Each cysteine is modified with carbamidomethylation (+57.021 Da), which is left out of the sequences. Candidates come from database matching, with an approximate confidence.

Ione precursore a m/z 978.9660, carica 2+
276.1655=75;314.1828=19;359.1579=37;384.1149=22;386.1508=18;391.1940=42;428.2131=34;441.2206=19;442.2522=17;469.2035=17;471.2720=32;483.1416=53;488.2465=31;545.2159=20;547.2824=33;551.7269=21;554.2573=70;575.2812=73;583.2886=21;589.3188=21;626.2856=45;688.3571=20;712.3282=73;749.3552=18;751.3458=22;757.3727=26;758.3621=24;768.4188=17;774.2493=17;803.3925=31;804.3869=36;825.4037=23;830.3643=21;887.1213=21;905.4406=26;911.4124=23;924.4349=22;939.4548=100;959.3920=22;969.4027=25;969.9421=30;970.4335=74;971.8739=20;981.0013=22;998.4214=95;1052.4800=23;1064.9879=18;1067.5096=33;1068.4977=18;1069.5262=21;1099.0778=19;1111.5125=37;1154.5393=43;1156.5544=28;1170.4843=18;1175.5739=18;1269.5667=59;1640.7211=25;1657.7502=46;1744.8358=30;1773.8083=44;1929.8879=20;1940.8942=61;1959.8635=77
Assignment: LAQDFLDSQNLSAYN(+0.98)TR
Assignment confidence: 0.99
PTMs: deamidation on N15
Chemical formula: C84H129N23O31
Calculated monoisotopic mass: 1955.9225 Da
Matched intensity: 35%
Bonds covered: 11 of 16
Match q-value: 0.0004
Observed mass: 1955.917 Da
Order taken from the database: L1-D4, S12-A13, T16-R17
Annotation: y(2) (276.1655), y(3) (391.1940), y(4) (554.2573), y(6) (712.3282), y(7) (825.4037), y(8) (939.4548), y(9) (1067.5096), y(10) (1154.5393), y(11) (1269.5667), b(4) (428.2131), b(5) (575.2812), b(6) (688.3571), b(7) (803.3925), y(11)-H2O++ (626.2856), a(5) (547.2824)

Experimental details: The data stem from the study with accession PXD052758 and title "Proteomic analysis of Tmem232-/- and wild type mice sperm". Taxon: Mus musculus. The sample: material: sperm from caudal epididymis; time: 8 weeks old; multiplexed genotypes: Tmem232 knockout and wild type. Digestion of the proteins employed trypsin. Spectrometer: timsTOF Pro. Fragment peaks have been charge-reduced to 1+ wherever their charge could be determined.